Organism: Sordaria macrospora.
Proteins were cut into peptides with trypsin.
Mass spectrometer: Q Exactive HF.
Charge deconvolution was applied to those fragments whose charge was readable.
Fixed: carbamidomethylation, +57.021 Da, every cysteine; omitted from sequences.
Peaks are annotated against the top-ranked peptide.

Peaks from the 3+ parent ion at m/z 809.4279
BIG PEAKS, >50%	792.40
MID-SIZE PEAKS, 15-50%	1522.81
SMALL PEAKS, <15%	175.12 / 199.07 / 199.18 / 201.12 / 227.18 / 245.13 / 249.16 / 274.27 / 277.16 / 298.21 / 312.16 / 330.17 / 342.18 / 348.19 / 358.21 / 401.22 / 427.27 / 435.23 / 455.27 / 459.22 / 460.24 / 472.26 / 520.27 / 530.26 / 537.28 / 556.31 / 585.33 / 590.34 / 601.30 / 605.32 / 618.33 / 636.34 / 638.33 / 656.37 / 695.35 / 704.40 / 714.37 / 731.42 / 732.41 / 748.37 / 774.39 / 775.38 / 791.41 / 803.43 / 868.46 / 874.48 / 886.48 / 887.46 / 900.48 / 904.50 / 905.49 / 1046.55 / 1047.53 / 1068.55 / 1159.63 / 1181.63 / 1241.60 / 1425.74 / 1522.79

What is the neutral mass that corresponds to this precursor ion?
Take the m/z, subtract 1.00728, multiply what remains by 3, and you get 2425.262 Da.

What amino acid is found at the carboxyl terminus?
R, arginine.

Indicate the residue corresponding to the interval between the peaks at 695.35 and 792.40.
The observed gap, 97.05, agrees with the residue mass of proline (P), 97.05.

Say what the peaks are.
175.12 y1; 199.07 b2-18; 201.12 int(SI); 245.13 int(PF); 249.16 int(LY-28); 277.16 int(LY); 312.16 b3-18; 342.18 int(PPF); 348.19 int(SIF); 358.21 int(PFL); 455.27 int(PPFL); 459.22 b4-18; 530.26 b5-18; 537.28 y4; 601.30 b6-18; 618.33 int(PPFLY); 638.33 y5; 695.35 y6; 731.42 int(PPFLYI); 774.39 y7-18; 775.38 y7-17; 792.40 y7; 803.43 b8; 886.48 b9-18; 904.50 y16^2; 905.49 y8; 1068.55 y9; 1181.63 y10; 1425.74 y12; 1522.81 y13

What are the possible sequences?
ESIFAALATPPFLYIPGTFNTR
Estimated probability: 0.99

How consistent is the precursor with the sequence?
The computed m/z is 809.4300; the error is therefore -2.6 ppm.

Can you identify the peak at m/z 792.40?
For m/z 792.40, the assignment is y7: the last 7 residues (PGTFNTR), charge 1+.

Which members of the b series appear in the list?
b8.